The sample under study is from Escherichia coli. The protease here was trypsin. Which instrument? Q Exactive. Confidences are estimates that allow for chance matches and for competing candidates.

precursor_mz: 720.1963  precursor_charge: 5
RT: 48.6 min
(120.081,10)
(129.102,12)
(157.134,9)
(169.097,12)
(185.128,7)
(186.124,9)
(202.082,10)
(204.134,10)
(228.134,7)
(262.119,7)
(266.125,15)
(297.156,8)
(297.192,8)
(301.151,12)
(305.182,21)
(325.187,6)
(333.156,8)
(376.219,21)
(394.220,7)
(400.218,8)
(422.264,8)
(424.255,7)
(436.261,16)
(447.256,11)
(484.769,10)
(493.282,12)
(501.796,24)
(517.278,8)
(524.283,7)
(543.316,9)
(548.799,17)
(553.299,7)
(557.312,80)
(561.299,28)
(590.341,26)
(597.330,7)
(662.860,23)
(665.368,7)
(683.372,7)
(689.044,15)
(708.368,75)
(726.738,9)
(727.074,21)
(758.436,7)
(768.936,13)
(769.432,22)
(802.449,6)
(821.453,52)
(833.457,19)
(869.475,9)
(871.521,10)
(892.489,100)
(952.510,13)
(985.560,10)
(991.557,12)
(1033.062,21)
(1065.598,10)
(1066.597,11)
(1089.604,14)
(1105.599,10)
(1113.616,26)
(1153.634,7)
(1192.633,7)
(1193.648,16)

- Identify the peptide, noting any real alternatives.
  HQKPVPALNQPGGIVEKEAAIQVSNVAIFNAATGK
Confidence: firm

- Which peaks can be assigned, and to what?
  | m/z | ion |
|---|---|
| 120.081 | F immonium |
| 129.102 | y1-H2O |
| 157.134 | internal AL-CO |
| 169.097 | internal PA |
| 185.128 | internal AL |
| 186.124 | y2-H2O |
| 202.082 | internal SN |
| 204.134 | y2 |
| 228.134 | internal LN |
| 262.119 | internal FN |
| 266.125 | b2 |
| 301.151 | internal VSN |
| 305.182 | y3 |
| 325.187 | internal PGGI |
| 333.156 | internal FNA |
| 376.219 | y4 |
| 394.220 | b3 |
| 400.218 | internal KEAA |
| 424.255 | internal PGGIV |
| 436.261 | b8(2+) |
| 447.256 | y5 |
| 484.769 | b9-NH3(2+) |
| 493.282 | b9(2+) |
| 524.283 | internal PALNQ |
| 548.799 | b10-NH3(2+) |
| 553.299 | y11(2+) |
| 557.312 | b10(2+) |
| 561.299 | y6 |
| 590.341 | b5 |
| 597.330 | b11-NH3(2+) |
| 662.860 | b13(2+) |
| 665.368 | b19(3+) |
| 689.044 | b20(3+) |
| 708.368 | y7 |
| 726.738 | b21(3+) |
| 727.074 | b21(3+) iso1 |
| 758.436 | b7 |
| 768.936 | b15(2+) |
| 769.432 | b22(3+) |
| 802.449 | y16(2+) |
| 821.453 | y8 |
| 833.457 | b16(2+) |
| 869.475 | b25(3+) |
| 871.521 | b8 |
| 892.489 | y9 |
| 985.560 | b9 |
| 991.557 | y10 |
| 1033.062 | b20(2+) |
| 1089.604 | b21(2+) |
| 1105.599 | y11 |
| 1113.616 | b10 |
| 1153.634 | b22(2+) |
| 1192.633 | y12 |
| 1193.648 | b11-NH3 |